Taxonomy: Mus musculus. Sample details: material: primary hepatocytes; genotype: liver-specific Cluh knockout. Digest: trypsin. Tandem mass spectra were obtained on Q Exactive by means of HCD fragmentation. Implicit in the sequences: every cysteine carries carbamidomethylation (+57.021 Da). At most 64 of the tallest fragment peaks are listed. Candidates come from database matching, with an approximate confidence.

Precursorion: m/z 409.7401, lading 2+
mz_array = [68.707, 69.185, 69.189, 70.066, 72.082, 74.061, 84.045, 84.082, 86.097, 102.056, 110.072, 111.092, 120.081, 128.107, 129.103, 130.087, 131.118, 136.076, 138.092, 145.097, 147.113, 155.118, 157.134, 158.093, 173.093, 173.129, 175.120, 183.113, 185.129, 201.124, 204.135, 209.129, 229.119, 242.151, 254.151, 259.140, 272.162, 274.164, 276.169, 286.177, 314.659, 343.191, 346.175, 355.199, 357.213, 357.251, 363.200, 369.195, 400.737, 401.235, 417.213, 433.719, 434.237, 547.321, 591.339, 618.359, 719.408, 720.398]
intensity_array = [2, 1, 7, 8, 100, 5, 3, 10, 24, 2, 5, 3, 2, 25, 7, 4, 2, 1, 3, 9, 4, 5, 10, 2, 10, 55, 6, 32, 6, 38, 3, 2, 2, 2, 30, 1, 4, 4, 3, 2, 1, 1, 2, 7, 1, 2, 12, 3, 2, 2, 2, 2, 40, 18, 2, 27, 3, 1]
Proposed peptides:
  VTALASTR 99%
Modifications: none; Precursor mass error: -0.1 ppm; Matched intensity: 78%; Bond coverage: 7 of 7; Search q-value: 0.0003; Source protein: Hydroxyproline dehydrogenase (Prodh2, Q8VCZ9); Protein positions: 161-168; Species: Mus musculus; Residues whose order the peaks leave open: none
Interpreted peaks:
imm V 72.082
a2 173.129
y4 434.237
b2 201.124
b2-H2O 183.113
b3-H2O 254.151
y6 618.359
imm L/I 86.097
y5 547.321
y3 363.200
int. TA 173.093
int. AL-CO 157.134
int. TA-CO 145.097
int. AL 185.129
y1 175.120
imm T 74.061
b3 272.162
y5(2+) 274.164
y7 719.408
y2 276.169
int. TAL 286.177
y3-NH3 346.175
y1-NH3 158.093
precursor-H2O(2+) 400.737
y4-NH3 417.213
int. TALA 357.213
y2-NH3 259.140